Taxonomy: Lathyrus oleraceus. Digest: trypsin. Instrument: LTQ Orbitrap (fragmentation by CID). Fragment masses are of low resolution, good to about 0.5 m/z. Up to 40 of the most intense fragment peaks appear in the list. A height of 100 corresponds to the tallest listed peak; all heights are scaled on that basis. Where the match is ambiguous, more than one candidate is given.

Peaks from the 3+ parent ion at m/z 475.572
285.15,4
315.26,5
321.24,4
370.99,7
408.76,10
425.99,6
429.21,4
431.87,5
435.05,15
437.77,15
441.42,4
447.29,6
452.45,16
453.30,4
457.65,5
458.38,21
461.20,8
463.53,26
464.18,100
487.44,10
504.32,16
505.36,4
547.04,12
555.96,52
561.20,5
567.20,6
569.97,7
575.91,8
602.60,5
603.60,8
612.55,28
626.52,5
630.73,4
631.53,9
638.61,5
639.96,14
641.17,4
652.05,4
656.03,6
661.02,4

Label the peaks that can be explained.
315.26: b3, 321.24: y6²⁺, 408.76: y11³⁺, 437.77: y12³⁺, 452.45: b8-H2O²⁺ or b4, 461.20: b8²⁺, 487.44: y9²⁺, 504.32: y5, 505.36: y5 13C, 555.96: y10²⁺, 575.91: b11²⁺, 612.55: y11²⁺, 639.96: b12²⁺, 656.03: y12²⁺

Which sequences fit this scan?
NSLHFNAHSAAQK (very high, 99%)

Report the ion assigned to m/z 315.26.
m/z 315.26 is b3: the first 3 residues (NSL), charge 1+.

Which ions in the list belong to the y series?
y5, y6, y9, y10, y11 and y12.

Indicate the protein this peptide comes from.
Lipoxygenase (loxN2, Q14ST8, Pisum sativum), residues 15 to 27; it is shared, with other genes numbering 1.

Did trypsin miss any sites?
There are none.